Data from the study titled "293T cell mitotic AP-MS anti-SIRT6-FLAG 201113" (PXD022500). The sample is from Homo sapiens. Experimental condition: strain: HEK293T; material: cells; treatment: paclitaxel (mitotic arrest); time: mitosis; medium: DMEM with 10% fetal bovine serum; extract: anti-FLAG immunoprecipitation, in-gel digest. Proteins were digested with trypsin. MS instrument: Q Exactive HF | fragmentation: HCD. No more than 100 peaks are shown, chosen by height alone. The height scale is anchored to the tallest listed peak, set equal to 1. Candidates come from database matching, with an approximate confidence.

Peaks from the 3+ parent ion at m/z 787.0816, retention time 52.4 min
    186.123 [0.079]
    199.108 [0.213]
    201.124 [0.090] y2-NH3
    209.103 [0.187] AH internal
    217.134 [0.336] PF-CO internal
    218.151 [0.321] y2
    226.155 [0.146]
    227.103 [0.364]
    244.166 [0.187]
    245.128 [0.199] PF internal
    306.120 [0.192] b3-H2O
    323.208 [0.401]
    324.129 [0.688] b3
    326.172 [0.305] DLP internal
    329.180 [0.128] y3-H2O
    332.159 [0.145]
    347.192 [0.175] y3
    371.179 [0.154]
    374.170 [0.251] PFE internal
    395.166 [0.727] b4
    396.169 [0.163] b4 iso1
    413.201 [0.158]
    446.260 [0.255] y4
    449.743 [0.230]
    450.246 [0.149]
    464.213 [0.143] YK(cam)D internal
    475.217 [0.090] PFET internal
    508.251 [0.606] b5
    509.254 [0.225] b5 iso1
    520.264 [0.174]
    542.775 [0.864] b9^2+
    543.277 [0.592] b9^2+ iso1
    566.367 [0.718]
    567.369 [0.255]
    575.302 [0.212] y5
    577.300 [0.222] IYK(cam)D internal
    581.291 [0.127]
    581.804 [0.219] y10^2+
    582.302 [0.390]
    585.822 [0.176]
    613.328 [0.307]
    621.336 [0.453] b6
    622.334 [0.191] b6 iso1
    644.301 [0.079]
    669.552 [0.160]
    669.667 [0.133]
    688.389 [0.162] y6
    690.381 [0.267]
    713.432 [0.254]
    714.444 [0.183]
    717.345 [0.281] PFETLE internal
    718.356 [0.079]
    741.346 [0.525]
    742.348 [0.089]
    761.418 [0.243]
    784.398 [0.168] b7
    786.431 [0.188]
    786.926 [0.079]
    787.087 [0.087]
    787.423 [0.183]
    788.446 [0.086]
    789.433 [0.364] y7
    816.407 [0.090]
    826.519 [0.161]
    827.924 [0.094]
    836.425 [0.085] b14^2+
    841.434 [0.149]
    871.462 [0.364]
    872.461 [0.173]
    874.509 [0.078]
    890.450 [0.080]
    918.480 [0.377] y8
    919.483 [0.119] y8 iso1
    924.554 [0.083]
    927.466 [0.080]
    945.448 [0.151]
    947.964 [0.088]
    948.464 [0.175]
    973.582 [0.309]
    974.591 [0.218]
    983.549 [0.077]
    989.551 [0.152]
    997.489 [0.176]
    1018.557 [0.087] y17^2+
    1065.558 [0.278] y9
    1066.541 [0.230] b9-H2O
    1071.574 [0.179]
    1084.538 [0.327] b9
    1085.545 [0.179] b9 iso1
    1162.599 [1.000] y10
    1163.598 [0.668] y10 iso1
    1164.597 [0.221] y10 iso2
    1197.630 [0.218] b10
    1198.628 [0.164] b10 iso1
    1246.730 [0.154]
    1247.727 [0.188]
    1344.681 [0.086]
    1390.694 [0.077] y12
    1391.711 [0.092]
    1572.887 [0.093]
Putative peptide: DAHALIYK(cam)DLPFETLEVEAK
Reliability: 70%
Runners-up: none of these, 30%
Precursor neutral mass: 2358.223 Da